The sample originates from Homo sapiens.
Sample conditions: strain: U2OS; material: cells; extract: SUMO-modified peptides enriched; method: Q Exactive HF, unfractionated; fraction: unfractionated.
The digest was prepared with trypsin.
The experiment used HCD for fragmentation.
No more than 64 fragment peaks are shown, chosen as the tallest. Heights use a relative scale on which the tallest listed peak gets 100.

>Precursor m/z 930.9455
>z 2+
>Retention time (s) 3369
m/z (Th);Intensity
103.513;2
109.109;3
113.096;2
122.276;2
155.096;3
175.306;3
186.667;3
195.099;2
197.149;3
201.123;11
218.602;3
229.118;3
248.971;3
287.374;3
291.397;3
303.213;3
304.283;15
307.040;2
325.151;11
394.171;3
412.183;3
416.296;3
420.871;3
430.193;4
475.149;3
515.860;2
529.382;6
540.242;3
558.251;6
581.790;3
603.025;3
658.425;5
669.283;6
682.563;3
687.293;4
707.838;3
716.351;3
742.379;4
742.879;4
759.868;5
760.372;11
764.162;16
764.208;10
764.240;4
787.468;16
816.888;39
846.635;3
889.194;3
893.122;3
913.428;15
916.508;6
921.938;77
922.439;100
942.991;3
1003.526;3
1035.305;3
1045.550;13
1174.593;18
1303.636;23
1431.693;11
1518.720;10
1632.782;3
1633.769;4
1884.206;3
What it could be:
#1 EVNSQEEEEEELLRK, probability 0.99
Mods: none | Formula: C76H125N21O33 | Precursor error: +0.8 ppm | Matched intensity: 71% | Backbone bonds with an ion: 12 of 14 | Protein: BRCA1-A complex subunit RAP80 (UIMC1, Q96RL1) | Location: 98-112
Peak assignments:
precursor-NH3²⁺	922.439
precursor-H2O²⁺	921.938
y13²⁺	816.888
y10	1303.636
y9	1174.593
y6	787.468
y8	1045.550
a2	201.123
y11	1431.693
b3-H2O	325.151
y12	1518.720
b5	558.251
y4	529.382
b6-H2O	669.283
y7	916.508
y5	658.425
y12²⁺	759.868
b6	687.293
b4	430.193
b2	229.118
y2	303.213
y11²⁺	716.351
y11-NH3²⁺	707.838
y13	1632.782
y3	416.296
b4-H2O	412.183
b5-H2O	540.242